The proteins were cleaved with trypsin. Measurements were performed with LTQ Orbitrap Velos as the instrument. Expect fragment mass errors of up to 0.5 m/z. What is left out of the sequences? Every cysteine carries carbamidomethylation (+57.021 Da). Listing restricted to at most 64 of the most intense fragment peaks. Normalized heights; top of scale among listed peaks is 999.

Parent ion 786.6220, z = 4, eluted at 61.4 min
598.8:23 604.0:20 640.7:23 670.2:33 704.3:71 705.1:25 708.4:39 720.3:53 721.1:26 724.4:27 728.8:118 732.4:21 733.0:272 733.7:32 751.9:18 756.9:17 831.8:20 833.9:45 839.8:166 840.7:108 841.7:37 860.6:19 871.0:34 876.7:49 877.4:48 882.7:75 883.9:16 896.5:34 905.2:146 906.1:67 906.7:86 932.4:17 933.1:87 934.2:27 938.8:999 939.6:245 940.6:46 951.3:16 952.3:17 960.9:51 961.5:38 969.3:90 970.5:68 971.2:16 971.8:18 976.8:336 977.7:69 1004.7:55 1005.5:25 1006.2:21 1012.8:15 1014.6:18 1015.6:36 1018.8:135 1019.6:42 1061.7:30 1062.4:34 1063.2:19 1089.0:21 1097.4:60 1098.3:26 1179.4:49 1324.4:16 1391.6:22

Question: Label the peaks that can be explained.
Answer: 733.0 [b13 2+] | 905.2 [y15 2+] | 938.8 [y24 3+] | 969.3 [y16 2+] | 976.8 [y25 3+] | 1004.7 [y17 2+] | 1061.7 [y18 2+]

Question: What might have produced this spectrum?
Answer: TDNPAECYANAQEQLNQHIKETQDVVK (prob. 99%)